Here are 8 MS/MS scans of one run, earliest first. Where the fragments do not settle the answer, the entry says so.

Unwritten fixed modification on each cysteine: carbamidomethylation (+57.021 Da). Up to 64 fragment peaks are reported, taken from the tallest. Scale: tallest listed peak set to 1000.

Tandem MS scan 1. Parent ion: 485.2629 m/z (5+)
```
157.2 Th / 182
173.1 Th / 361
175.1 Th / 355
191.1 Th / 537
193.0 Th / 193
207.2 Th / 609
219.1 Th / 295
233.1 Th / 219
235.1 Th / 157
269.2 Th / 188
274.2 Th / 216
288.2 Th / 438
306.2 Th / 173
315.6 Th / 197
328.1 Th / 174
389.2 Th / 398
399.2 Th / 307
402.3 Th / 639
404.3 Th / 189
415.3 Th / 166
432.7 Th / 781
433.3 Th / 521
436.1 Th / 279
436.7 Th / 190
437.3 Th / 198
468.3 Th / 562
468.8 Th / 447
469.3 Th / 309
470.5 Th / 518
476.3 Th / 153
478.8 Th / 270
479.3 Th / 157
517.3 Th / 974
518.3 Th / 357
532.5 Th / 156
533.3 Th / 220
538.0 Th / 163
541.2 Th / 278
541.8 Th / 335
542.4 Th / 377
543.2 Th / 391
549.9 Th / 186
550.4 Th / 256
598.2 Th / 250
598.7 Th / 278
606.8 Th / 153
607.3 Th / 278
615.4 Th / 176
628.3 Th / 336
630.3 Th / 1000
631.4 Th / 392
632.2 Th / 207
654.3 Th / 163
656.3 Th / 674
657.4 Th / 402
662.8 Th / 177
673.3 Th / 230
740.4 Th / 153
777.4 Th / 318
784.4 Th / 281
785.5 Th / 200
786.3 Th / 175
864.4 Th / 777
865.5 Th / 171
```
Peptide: no confident match

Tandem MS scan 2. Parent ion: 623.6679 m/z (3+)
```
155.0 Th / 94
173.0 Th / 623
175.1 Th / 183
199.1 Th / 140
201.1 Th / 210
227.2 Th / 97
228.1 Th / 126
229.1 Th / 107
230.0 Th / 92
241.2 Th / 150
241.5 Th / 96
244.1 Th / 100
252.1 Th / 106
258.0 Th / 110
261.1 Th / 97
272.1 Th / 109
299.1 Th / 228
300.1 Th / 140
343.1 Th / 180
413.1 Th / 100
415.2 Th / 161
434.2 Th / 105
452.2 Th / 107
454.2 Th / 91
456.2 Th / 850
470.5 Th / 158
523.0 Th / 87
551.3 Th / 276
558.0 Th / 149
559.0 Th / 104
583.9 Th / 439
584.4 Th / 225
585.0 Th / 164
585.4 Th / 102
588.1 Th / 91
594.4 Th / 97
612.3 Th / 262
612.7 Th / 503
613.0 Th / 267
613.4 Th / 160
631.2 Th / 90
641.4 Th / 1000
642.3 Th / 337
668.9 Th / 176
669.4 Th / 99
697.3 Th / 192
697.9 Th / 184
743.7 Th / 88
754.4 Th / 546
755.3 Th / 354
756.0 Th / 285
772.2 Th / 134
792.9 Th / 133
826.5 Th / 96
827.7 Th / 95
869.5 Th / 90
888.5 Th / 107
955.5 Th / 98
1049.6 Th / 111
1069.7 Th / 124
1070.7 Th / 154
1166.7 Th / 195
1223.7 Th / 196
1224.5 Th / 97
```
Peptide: LSCN[+0.9840]GLGPSDLLGKPLAR (high, 90%)
Monoisotopic mass: 1867.9826 Da
Annotated peaks:
| m/z | ion |
|---|---|
| 173.0 | a2 |
| 175.1 | y1 |
| 201.1 | b2 |
| 228.1 | y2-H2O |
| 456.2 | y4 |
| 583.9 | y11++ |
| 584.4 | y5 |
| 612.7 | y12++ |
| 641.4 | y6 |
| 642.3 | y6 isotope |
| 668.9 | y13++ |
| 697.3 | y14++ |
| 754.4 | y7 |
| 756.0 | b15++ |
| 869.5 | y17-H2O++ or b9-H2O |
| 1069.7 | y10 |
| 1166.7 | y11 |
| 1223.7 | y12 |
| 1224.5 | y12 isotope |

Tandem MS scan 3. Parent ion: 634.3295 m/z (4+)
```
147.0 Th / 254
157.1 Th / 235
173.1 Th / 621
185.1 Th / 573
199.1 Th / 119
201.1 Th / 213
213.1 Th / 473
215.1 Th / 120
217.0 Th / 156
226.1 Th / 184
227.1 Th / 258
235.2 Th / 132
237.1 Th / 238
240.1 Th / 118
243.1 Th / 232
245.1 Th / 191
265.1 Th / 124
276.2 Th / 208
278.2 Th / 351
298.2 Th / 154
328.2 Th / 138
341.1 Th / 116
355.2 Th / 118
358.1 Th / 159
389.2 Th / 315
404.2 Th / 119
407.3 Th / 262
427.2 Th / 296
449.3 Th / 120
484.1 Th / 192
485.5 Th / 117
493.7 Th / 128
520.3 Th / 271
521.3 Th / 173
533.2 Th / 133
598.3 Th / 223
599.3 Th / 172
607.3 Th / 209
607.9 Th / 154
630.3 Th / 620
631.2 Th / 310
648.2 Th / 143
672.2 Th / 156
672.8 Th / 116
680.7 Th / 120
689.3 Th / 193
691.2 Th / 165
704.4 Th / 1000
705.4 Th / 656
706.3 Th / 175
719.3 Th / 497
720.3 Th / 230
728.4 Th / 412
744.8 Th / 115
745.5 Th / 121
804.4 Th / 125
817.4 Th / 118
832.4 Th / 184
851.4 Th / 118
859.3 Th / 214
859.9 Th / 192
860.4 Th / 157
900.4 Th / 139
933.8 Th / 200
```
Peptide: VIVHEKYN[+0.9840]GATFQNDIALIEMK (high, 90%)
Monoisotopic mass: 2533.2887 Da
Annotated peaks:
| m/z | ion |
|---|---|
| 147.0 | y1 |
| 185.1 | a2 |
| 213.1 | b2 |
| 278.2 | y2 |
| 407.3 | y3 |
| 449.3 | b4 |
| 520.3 | y4 |
| 607.3 | b11++ |
| 680.7 | b12++ |
| 704.4 | y6 |
| 817.4 | y7 |
| 859.3 | b15++ |

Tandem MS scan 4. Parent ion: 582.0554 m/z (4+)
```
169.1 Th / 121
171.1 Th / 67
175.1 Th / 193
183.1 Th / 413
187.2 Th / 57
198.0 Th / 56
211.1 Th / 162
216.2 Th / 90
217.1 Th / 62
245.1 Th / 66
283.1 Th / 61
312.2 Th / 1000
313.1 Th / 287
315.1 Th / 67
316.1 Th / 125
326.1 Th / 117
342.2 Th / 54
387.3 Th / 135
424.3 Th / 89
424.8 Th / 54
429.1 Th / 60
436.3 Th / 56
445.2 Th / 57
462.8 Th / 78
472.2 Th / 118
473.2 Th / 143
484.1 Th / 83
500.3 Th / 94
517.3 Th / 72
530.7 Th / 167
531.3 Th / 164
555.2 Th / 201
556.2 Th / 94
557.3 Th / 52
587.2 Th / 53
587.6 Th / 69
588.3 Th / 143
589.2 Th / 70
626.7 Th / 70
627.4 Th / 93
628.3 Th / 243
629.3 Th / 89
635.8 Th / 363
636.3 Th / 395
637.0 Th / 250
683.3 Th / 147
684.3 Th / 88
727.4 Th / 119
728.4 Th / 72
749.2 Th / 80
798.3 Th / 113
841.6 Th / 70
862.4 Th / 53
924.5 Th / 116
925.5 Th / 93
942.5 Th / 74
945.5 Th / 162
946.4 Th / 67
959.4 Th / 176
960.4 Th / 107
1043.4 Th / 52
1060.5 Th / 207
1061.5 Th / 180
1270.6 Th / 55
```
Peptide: APFALQVNTLPLN[+0.9840]FDKAGDHR (very high, 99%)
Monoisotopic mass: 2324.1913 Da
Annotated peaks:
| m/z | ion |
|---|---|
| 169.1 | b2 |
| 175.1 | y1 |
| 312.2 | y2 |
| 316.1 | b3 |
| 342.2 | y6++ |
| 387.3 | b4 |
| 424.3 | y11+++ |
| 473.2 | y8++ |
| 484.1 | y4 |
| 500.3 | b5 |
| 530.7 | y9++ |
| 555.2 | y5 |
| 556.2 | y5 isotope |
| 587.2 | y10++ |
| 628.3 | b6 |
| 629.3 | b6 isotope |
| 636.3 | y11++ |
| 683.3 | y6 |
| 727.4 | b7 |
| 728.4 | b7 isotope |
| 798.3 | y7 |
| 924.5 | b9-H2O |
| 942.5 | b9 |
| 945.5 | y8 |
| 946.4 | y8 isotope |
| 1043.4 | y9-NH3 |
| 1060.5 | y9 |
| 1270.6 | y11 |

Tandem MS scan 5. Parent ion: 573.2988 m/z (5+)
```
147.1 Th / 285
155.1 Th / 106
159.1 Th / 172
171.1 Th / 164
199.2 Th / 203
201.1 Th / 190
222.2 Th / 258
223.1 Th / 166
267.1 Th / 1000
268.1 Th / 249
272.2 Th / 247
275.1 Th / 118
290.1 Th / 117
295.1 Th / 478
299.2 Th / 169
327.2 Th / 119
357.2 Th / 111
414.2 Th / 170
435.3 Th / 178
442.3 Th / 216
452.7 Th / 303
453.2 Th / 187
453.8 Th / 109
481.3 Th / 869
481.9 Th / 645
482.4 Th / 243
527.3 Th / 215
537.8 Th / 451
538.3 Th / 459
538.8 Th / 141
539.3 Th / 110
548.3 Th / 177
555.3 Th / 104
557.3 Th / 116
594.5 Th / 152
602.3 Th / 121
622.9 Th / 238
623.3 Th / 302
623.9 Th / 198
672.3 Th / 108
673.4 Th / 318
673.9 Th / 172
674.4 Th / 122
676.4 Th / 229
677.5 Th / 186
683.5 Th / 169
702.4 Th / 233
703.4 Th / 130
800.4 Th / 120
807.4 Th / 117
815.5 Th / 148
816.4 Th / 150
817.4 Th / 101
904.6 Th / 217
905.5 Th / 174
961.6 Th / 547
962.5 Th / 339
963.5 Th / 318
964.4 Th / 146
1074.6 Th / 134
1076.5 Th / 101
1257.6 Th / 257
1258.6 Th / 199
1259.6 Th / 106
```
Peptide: not identified

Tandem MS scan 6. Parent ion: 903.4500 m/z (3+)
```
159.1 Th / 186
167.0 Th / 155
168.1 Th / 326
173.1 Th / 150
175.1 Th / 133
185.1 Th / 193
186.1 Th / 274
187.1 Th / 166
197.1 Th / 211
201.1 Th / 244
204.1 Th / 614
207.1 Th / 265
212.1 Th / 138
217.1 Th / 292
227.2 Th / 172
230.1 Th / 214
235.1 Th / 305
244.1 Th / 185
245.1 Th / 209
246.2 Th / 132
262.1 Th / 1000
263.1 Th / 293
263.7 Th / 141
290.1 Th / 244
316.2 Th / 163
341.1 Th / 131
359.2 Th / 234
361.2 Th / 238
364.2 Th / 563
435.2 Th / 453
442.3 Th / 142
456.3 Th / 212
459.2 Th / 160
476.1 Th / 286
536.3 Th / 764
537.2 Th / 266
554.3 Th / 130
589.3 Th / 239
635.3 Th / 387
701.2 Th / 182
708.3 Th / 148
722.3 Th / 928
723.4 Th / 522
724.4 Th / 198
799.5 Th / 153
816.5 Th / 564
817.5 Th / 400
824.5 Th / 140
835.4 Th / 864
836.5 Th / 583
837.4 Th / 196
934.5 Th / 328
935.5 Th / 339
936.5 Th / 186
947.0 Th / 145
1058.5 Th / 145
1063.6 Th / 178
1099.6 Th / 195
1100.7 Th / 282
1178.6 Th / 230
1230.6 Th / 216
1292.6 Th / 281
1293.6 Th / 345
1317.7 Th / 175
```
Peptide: FNVDLKVPN[+0.9840]AMSVNDEVLSVTACGK (high, 90%)
Monoisotopic mass: 2707.3197 Da
Annotated peaks:
| m/z | ion |
|---|---|
| 186.1 | y2-H2O |
| 204.1 | y2 |
| 244.1 | b2-H2O |
| 245.1 | b2-NH3 |
| 262.1 | b2 |
| 359.2 | b6++ |
| 361.2 | b3 |
| 364.2 | y3 |
| 435.2 | y4 |
| 459.2 | b4-NH3 |
| 476.1 | b4 |
| 536.3 | y5 |
| 537.2 | y5 isotope |
| 589.3 | b5 |
| 635.3 | y6 |
| 722.3 | y7 |
| 723.4 | y7 isotope |
| 799.5 | b7-NH3 |
| 816.5 | b7 |
| 835.4 | y8 |
| 836.5 | y8 isotope |
| 934.5 | y9 |
| 947.0 | y18++ |
| 1063.6 | y10 |
| 1099.6 | b10 |
| 1178.6 | y11 |
| 1230.6 | b11 |
| 1292.6 | y12 |
| 1317.7 | b12 |

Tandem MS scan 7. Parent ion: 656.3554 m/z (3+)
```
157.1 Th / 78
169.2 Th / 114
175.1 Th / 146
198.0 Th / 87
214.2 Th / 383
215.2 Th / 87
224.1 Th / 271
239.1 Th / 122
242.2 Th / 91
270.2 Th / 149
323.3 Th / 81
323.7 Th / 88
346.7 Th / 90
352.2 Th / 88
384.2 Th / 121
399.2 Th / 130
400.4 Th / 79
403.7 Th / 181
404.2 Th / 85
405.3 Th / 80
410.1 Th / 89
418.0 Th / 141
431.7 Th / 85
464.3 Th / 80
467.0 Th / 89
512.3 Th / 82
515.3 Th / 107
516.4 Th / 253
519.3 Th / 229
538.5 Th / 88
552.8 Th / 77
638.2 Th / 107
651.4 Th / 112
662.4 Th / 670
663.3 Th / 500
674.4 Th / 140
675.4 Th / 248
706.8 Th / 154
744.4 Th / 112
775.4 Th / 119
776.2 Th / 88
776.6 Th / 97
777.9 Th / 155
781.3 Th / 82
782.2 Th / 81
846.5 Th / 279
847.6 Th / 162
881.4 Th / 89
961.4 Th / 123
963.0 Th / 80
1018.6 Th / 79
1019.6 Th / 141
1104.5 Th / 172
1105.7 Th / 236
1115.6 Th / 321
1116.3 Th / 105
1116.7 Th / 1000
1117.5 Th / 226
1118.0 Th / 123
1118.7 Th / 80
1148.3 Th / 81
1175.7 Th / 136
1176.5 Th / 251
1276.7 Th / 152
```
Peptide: QLVLTHCPGN[+0.9840]ALFNLLR (high, 90%); alternatively QLVLTHCPGNALFN[+0.9840]LLR (very low, 5%)
Monoisotopic mass: 1966.0459 Da
Annotated peaks under the best match:
| m/z | ion |
|---|---|
| 157.1 | y1-H2O |
| 175.1 | y1 |
| 214.2 | a2 |
| 224.1 | b2-H2O |
| 242.2 | b2 |
| 270.2 | y2-H2O |
| 323.3 | b3-H2O |
| 346.7 | b6++ |
| 384.2 | y3-NH3 |
| 515.3 | y4 |
| 638.2 | y11++ |
| 662.4 | y5 |
| 674.4 | b6-H2O |
| 675.4 | b6-NH3 |
| 706.8 | y12++ |
| 775.4 | y6 |
| 846.5 | y7 |
| 847.6 | y7 isotope |
| 961.4 | y8 |
| 1018.6 | y9 |
| 1115.6 | y10 |

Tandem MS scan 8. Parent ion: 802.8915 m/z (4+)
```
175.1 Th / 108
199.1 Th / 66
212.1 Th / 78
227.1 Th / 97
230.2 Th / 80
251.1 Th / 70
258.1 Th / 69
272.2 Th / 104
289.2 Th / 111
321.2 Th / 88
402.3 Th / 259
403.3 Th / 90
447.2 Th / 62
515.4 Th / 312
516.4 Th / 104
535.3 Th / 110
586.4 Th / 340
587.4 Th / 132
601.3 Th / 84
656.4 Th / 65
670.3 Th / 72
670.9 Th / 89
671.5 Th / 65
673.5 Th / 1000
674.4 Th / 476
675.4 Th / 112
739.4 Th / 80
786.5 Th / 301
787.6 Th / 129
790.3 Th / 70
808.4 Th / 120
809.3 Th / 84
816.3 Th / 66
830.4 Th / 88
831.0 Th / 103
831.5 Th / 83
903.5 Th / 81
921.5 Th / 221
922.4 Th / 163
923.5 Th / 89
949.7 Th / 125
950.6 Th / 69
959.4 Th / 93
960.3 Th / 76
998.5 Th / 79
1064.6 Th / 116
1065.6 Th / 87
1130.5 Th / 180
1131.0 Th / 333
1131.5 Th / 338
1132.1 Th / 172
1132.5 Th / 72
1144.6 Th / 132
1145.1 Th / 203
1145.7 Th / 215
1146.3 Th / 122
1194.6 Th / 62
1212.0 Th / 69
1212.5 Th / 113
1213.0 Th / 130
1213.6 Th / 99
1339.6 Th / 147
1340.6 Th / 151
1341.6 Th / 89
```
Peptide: unidentified

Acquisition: The sample material stems from Mus musculus. The digesting enzyme was trypsin. Fragment tolerance: 0.5 m/z.